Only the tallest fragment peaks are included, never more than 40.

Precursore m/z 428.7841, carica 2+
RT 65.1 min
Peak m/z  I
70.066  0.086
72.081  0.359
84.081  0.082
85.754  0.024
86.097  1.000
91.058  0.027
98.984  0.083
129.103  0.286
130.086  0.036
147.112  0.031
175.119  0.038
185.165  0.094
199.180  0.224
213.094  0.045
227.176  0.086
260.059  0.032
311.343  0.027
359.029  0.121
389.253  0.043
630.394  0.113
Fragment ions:
- y1 +R, 175.119
- y3 +TL, 389.253
- y5 +LQ, 630.394
- b2 +LL, 227.176
- a2, 199.180
- Imm-L/I, 86.097
Best match: LLLQTLR - 0.75; another sequence or form - 0.25

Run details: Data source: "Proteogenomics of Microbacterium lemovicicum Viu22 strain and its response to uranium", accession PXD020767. The sample was obtained from Microbacterium sp. LEw-1055. Conditions of this sample: strain: Viu22. Digestion of the proteins employed trypsin. The mass spectrometer used for acquisition was Q Exactive HF.